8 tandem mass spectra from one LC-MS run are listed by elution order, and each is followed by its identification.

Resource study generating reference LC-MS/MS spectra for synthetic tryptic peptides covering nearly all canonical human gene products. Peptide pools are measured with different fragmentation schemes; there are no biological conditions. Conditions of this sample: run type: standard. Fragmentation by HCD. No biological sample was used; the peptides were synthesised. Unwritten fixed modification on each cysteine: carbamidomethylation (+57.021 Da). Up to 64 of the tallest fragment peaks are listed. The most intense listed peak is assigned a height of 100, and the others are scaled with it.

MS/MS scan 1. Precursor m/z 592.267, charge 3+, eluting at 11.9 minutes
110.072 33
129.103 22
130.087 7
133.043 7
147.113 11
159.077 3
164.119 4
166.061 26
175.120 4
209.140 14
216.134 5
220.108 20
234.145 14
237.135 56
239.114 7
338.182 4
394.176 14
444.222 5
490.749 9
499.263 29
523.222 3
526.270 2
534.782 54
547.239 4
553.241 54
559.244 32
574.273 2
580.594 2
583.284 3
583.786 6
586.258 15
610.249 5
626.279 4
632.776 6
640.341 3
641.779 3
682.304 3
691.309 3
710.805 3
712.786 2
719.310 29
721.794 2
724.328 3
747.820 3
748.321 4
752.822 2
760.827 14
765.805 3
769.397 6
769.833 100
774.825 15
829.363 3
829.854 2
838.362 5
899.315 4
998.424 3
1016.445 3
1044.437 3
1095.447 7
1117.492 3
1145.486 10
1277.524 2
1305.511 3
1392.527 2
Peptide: VHTGERPVECSECSK [high]
Calculated mass: 1773.7774 Da
Peak assignments:
110.072 33 immonium H
129.103 22 y1-18
130.087 7 y1-17
133.043 7 immonium C(cam)
147.113 11 y1
159.077 3 int. TG
164.119 4 unknown
166.061 26 unknown
175.120 4 unknown
209.140 14 a2
216.134 5 y2-18
220.108 20 unknown
234.145 14 y2
237.135 56 b2
239.114 7 int. HT
338.182 4 b3
394.176 14 y3
444.222 5 int. TGER
490.749 9 unknown
499.263 29 unknown
523.222 3 y4
526.270 2 unknown
534.782 54 unknown
547.239 4 unknown
553.241 54 unknown
559.244 32 y14^3+
574.273 2 b10-18^2+
580.594 2 unknown
583.284 3 unknown
583.786 6 unknown
586.258 15 precursor-18^3+
610.249 5 y5
626.279 4 y10^2+
632.776 6 unknown
640.341 3 unknown
641.779 3 unknown
682.304 3 b12-18^2+
691.309 3 b12^2+
710.805 3 unknown
712.786 2 unknown
719.310 29 y12^2+
721.794 2 unknown
724.328 3 unknown
747.820 3 unknown
748.321 4 unknown
752.822 2 unknown
760.827 14 y13-18^2+
765.805 3 unknown
769.397 6 unknown
769.833 100 y13^2+
774.825 15 unknown
829.363 3 y14-18^2+
829.854 2 y14-17^2+
838.362 5 y14^2+
899.315 4 unknown
998.424 3 unknown
1016.445 3 unknown
1044.437 3 unknown
1095.447 7 y9
1117.492 3 unknown
1145.486 10 unknown
1277.524 2 unknown
1305.511 3 unknown
1392.527 2 unknown

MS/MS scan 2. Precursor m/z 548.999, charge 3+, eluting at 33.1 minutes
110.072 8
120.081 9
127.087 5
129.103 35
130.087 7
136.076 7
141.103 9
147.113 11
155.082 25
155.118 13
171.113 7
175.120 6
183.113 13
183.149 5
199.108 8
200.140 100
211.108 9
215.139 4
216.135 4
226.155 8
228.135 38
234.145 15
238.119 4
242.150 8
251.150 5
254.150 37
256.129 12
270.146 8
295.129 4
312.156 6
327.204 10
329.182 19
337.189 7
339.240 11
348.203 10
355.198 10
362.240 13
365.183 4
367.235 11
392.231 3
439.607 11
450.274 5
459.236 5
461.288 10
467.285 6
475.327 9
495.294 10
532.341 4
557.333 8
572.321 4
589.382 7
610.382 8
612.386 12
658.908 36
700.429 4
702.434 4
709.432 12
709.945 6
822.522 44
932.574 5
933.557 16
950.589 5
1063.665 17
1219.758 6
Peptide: NITPGVIQPLHIKSK [high]
Calculated mass: 1643.9723 Da
Peak assignments:
110.072 8 immonium H
120.081 9 unknown
127.087 5 int. PG-28
129.103 35 y1-18
130.087 7 y1-17
136.076 7 unknown
141.103 9 unknown
147.113 11 y1
155.082 25 int. PG
155.118 13 unknown
171.113 7 int. TP-28
175.120 6 unknown
183.113 13 unknown
183.149 5 unknown
199.108 8 int. TP
200.140 100 a2
211.108 9 b2-17
215.139 4 int. IT
216.135 4 y2-18
226.155 8 unknown
228.135 38 b2
234.145 15 y2
238.119 4 int. TPG-18
242.150 8 int. IQ
251.150 5 int. LH
254.150 37 int. PGV
256.129 12 int. TPG
270.146 8 unknown
295.129 4 unknown
312.156 6 b3-17
327.204 10 unknown
329.182 19 b3
337.189 7 unknown
339.240 11 unknown
348.203 10 int. PLH
355.198 10 int. TPGV
362.240 13 y3
365.183 4 unknown
367.235 11 int. PGVI
392.231 3 unknown
439.607 11 y12^3+
450.274 5 unknown
459.236 5 unknown
461.288 10 int. PLHI
467.285 6 y8-17^2+
475.327 9 y4
495.294 10 int. PGVIQ
532.341 4 y9^2+
557.333 8 unknown
572.321 4 unknown
589.382 7 int. PLHIK
610.382 8 y11^2+
612.386 12 y5
658.908 36 y12^2+
700.429 4 y13-18^2+
702.434 4 unknown
709.432 12 y13^2+
709.945 6 unknown
822.522 44 y7
932.574 5 y8-18
933.557 16 y8-17
950.589 5 y8
1063.665 17 y9
1219.758 6 y11

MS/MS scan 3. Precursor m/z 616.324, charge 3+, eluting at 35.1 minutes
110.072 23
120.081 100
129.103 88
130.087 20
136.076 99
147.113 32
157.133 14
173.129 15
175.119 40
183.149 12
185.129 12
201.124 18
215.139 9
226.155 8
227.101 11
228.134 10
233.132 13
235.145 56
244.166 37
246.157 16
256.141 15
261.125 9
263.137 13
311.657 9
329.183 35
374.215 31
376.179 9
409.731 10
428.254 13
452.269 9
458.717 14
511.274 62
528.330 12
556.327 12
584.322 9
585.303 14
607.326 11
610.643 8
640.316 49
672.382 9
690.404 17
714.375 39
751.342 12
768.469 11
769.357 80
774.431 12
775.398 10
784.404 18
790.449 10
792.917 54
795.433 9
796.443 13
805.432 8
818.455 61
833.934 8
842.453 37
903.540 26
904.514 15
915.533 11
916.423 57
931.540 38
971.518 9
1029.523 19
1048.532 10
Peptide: YVGRLTQLFEEHQAR [high]
Calculated mass: 1845.9486 Da
Peak assignments:
110.072 23 immonium H
120.081 100 immonium F
129.103 88 unknown
130.087 20 unknown
136.076 99 immonium Y
147.113 32 unknown
157.133 14 unknown
173.129 15 unknown
175.119 40 y1
183.149 12 unknown
185.129 12 unknown
201.124 18 unknown
215.139 9 int. LT
226.155 8 unknown
227.101 11 unknown
228.134 10 unknown
233.132 13 unknown
235.145 56 a2
244.166 37 unknown
246.157 16 y2
256.141 15 y4^2+
261.125 9 unknown
263.137 13 b2
311.657 9 y5-18^2+
329.183 35 unknown
374.215 31 y3
376.179 9 y6-18^2+
409.731 10 b7^2+
428.254 13 unknown
452.269 9 unknown
458.717 14 y7^2+
511.274 62 y4
528.330 12 unknown
556.327 12 unknown
584.322 9 unknown
585.303 14 unknown
607.326 11 unknown
610.643 8 precursor-17^3+
640.316 49 y5
672.382 9 b6-18
690.404 17 b6
714.375 39 unknown
751.342 12 y6-18
768.469 11 unknown
769.357 80 y6
774.431 12 unknown
775.398 10 unknown
784.404 18 y13-17^2+
790.449 10 unknown
792.917 54 y13^2+
795.433 9 unknown
796.443 13 unknown
805.432 8 unknown
818.455 61 b7
833.934 8 y14-17^2+
842.453 37 y14^2+
903.540 26 a8
904.514 15 unknown
915.533 11 unknown
916.423 57 y7
931.540 38 b8
971.518 9 unknown
1029.523 19 y8
1048.532 10 unknown

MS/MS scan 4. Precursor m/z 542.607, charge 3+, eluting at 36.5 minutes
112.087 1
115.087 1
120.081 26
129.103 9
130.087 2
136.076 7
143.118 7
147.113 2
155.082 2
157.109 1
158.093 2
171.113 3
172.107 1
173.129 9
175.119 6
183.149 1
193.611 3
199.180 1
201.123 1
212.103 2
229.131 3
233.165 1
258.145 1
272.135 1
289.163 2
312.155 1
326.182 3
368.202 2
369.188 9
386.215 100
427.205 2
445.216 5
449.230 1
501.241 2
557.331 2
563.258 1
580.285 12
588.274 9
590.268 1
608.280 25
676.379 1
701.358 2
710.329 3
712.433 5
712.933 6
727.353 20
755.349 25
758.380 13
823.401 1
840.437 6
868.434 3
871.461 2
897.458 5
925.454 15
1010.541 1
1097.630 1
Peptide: RNSSYFLGLSDPGGR [high]
Calculated mass: 1624.7958 Da
Peak assignments:
112.087 1 immonium R-17
115.087 1 unknown
120.081 26 immonium F
129.103 9 unknown
130.087 2 unknown
136.076 7 immonium Y
143.118 7 int. LG-28
147.113 2 unknown
155.082 2 int. PG
157.109 1 y1-18
158.093 2 y1-17
171.113 3 int. LG
172.107 1 unknown
173.129 9 int. LS-28
175.119 6 y1
183.149 1 unknown
193.611 3 y4^2+
199.180 1 unknown
201.123 1 int. LS
212.103 2 int. PGG
229.131 3 unknown
233.165 1 unknown
258.145 1 int. GLS
272.135 1 y3-17
289.163 2 y3
312.155 1 unknown
326.182 3 unknown
368.202 2 y4-18
369.188 9 y4-17
386.215 100 y4
427.205 2 b4-18
445.216 5 b4
449.230 1 unknown
501.241 2 y5
557.331 2 unknown
563.258 1 unknown
580.285 12 a5
588.274 9 y6
590.268 1 b5-18
608.280 25 b5
676.379 1 unknown
701.358 2 y7
710.329 3 unknown
712.433 5 unknown
712.933 6 unknown
727.353 20 a6
755.349 25 b6
758.380 13 y8
823.401 1 unknown
840.437 6 a7
868.434 3 b7
871.461 2 y9
897.458 5 a8
925.454 15 b8
1010.541 1 unknown
1097.630 1 unknown

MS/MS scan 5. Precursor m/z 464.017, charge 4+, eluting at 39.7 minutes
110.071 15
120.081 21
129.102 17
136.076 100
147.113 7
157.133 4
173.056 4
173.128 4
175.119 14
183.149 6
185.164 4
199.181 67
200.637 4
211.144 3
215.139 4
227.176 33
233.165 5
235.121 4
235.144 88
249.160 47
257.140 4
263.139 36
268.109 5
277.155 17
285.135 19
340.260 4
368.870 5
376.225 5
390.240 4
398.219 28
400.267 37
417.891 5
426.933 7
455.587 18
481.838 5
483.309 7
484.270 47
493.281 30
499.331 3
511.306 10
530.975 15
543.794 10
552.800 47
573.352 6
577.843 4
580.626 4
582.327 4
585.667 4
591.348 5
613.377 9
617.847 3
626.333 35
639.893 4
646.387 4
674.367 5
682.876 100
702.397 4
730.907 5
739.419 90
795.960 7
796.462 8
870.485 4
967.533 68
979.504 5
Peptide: VYIILFHPEQNVPKR [high]
Calculated mass: 1852.0359 Da
Peak assignments:
110.071 15 immonium H
120.081 21 immonium F
129.102 17 unknown
136.076 100 immonium Y
147.113 7 unknown
157.133 4 unknown
173.056 4 unknown
173.128 4 unknown
175.119 14 y1
183.149 6 unknown
185.164 4 unknown
199.181 67 int. II-28
200.637 4 y3^2+
211.144 3 unknown
215.139 4 unknown
227.176 33 int. II
233.165 5 unknown
235.121 4 int. HP
235.144 88 a2
249.160 47 int. YI-28
257.140 4 int. FH-28
263.139 36 b2
268.109 5 unknown
277.155 17 int. YI
285.135 19 int. FH
340.260 4 int. IIL
368.870 5 y9^3+
376.225 5 b3
390.240 4 int. YII
398.219 28 int. LFH
400.267 37 y3
417.891 5 y10^3+
426.933 7 unknown
455.587 18 y11^3+
481.838 5 unknown
483.309 7 unknown
484.270 47 y8^2+
493.281 30 y12^3+
499.331 3 y4
511.306 10 int. ILFH
530.975 15 y13^3+
543.794 10 y9-18^2+
552.800 47 y9^2+
573.352 6 unknown
577.843 4 unknown
580.626 4 unknown
582.327 4 unknown
585.667 4 unknown
591.348 5 unknown
613.377 9 y5
617.847 3 unknown
626.333 35 y10^2+
639.893 4 unknown
646.387 4 unknown
674.367 5 y11-17^2+
682.876 100 y11^2+
702.397 4 unknown
730.907 5 y12-17^2+
739.419 90 y12^2+
795.960 7 y13^2+
796.462 8 y13^2+ isotope
870.485 4 y7
967.533 68 y8
979.504 5 unknown

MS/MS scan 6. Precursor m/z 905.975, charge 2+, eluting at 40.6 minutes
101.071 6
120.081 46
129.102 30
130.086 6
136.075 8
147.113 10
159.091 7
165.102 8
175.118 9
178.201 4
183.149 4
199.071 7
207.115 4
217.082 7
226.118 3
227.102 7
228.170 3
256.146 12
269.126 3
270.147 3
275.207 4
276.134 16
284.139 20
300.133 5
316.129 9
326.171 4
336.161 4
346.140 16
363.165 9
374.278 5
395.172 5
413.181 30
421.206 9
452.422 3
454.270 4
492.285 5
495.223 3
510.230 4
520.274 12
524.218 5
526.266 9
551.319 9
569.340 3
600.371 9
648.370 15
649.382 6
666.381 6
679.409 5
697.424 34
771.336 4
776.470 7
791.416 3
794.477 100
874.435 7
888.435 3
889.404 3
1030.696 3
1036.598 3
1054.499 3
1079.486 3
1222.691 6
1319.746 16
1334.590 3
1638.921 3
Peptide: ESFQPWEIPPPEVKK [high]
Calculated mass: 1809.9301 Da
Peak assignments:
101.071 6 immonium Q
120.081 46 immonium F
129.102 30 y1-18
130.086 6 y1-17
136.075 8 unknown
147.113 10 y1
159.091 7 immonium W
165.102 8 unknown
175.118 9 unknown
178.201 4 unknown
183.149 4 unknown
199.071 7 b2-18
207.115 4 unknown
217.082 7 b2
226.118 3 int. QP
227.102 7 int. PE
228.170 3 int. VK
256.146 12 int. PW-28
269.126 3 unknown
270.147 3 unknown
275.207 4 y2
276.134 16 int. FQ
284.139 20 int. PW
300.133 5 unknown
316.129 9 int. WE
326.171 4 int. PEV
336.161 4 a3
346.140 16 b3-18
363.165 9 int. SFQ
374.278 5 y3
395.172 5 int. PWE-18
413.181 30 int. PWE
421.206 9 int. PPPE
452.422 3 unknown
454.270 4 unknown
492.285 5 unknown
495.223 3 unknown
510.230 4 unknown
520.274 12 int. PPPEV
524.218 5 unknown
526.266 9 int. PWEI
551.319 9 int. PPEVK
569.340 3 unknown
600.371 9 y5
648.370 15 int. PPPEVK
649.382 6 unknown
666.381 6 unknown
679.409 5 y6-18
697.424 34 y6
771.336 4 unknown
776.470 7 y7-18
791.416 3 unknown
794.477 100 y7
874.435 7 unknown
888.435 3 unknown
889.404 3 unknown
1030.696 3 unknown
1036.598 3 y9
1054.499 3 unknown
1079.486 3 unknown
1222.691 6 y10
1319.746 16 y11
1334.590 3 unknown
1638.921 3 unknown

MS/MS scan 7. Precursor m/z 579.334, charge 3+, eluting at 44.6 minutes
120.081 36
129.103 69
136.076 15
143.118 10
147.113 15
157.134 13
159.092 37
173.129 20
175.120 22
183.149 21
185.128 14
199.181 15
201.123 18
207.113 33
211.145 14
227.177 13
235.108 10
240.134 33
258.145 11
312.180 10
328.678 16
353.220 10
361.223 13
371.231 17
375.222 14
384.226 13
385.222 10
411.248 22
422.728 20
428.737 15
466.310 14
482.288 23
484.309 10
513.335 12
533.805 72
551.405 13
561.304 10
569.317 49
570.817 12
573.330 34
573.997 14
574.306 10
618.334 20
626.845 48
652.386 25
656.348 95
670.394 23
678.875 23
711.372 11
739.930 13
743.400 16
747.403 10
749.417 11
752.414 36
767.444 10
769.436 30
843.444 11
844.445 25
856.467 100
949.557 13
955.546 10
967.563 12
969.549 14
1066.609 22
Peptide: EKLLWPISLSSAVHR [high]
Calculated mass: 1734.9781 Da
Peak assignments:
120.081 36 unknown
129.103 69 unknown
136.076 15 unknown
143.118 10 unknown
147.113 15 unknown
157.134 13 unknown
159.092 37 immonium W
173.129 20 int. IS-28
175.120 22 y1
183.149 21 int. PI-28
185.128 14 unknown
199.181 15 int. LL-28
201.123 18 int. IS
207.113 33 unknown
211.145 14 int. PI
227.177 13 int. LL
235.108 10 unknown
240.134 33 b2-18
258.145 11 b2
312.180 10 y2
328.678 16 y6^2+
353.220 10 b3-18
361.223 13 unknown
371.231 17 b3
375.222 14 b6-18^2+
384.226 13 b6^2+
385.222 10 y7^2+
411.248 22 y3
422.728 20 unknown
428.737 15 y8^2+
466.310 14 b4-18
482.288 23 y4
484.309 10 b4
513.335 12 unknown
533.805 72 y10^2+
551.405 13 unknown
561.304 10 unknown
569.317 49 y5
570.817 12 unknown
573.330 34 precursor-18^3+
573.997 14 unknown
574.306 10 unknown
618.334 20 y11-17^2+
626.845 48 y11^2+
652.386 25 b5-18
656.348 95 y6
670.394 23 b5
678.875 23 unknown
711.372 11 unknown
739.930 13 y13^2+
743.400 16 unknown
747.403 10 unknown
749.417 11 unknown
752.414 36 y7-17
767.444 10 b6
769.436 30 y7
843.444 11 unknown
844.445 25 unknown
856.467 100 y8
949.557 13 b8-18
955.546 10 unknown
967.563 12 b8
969.549 14 y9
1066.609 22 y10

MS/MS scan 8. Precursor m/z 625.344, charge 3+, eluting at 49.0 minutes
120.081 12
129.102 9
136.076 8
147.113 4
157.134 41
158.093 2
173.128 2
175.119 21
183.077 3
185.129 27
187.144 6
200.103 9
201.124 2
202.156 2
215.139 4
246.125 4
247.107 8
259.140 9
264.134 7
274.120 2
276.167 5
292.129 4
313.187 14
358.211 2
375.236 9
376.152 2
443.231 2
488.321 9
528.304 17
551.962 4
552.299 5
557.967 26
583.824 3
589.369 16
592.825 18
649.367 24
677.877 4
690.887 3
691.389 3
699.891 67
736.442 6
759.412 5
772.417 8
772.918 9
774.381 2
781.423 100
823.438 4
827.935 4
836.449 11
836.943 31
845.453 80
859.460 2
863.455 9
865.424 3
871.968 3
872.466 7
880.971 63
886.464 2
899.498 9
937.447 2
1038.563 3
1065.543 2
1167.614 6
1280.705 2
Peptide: LAQYTIERYFTLVTR [high]
Calculated mass: 1873.0098 Da
Peak assignments:
120.081 12 immonium F
129.102 9 unknown
136.076 8 immonium Y
147.113 4 unknown
157.134 41 a2
158.093 2 y1-17
173.128 2 int. VT-28
175.119 21 y1
183.077 3 unknown
185.129 27 b2
187.144 6 int. TI-28
200.103 9 int. AQ
201.124 2 int. VT
202.156 2 unknown
215.139 4 int. TI
246.125 4 unknown
247.107 8 unknown
259.140 9 y2-17
264.134 7 int. QY-28
274.120 2 unknown
276.167 5 y2
292.129 4 int. QY
313.187 14 b3
358.211 2 y3-17
375.236 9 y3
376.152 2 unknown
443.231 2 unknown
488.321 9 y4
528.304 17 y8^2+
551.962 4 unknown
552.299 5 unknown
557.967 26 unknown
583.824 3 y9-18^2+
589.369 16 y5
592.825 18 y9^2+
649.367 24 y10^2+
677.877 4 unknown
690.887 3 y11-18^2+
691.389 3 y11-18^2+ isotope
699.891 67 y11^2+
736.442 6 y6
759.412 5 unknown
772.417 8 y12-18^2+
772.918 9 y12-17^2+
774.381 2 unknown
781.423 100 y12^2+
823.438 4 unknown
827.935 4 unknown
836.449 11 y13-18^2+
836.943 31 y13-17^2+
845.453 80 y13^2+
859.460 2 unknown
863.455 9 unknown
865.424 3 unknown
871.968 3 y14-18^2+
872.466 7 y14-17^2+
880.971 63 y14^2+
886.464 2 unknown
899.498 9 y7
937.447 2 unknown
1038.563 3 unknown
1065.543 2 unknown
1167.614 6 y9-17
1280.705 2 y10-17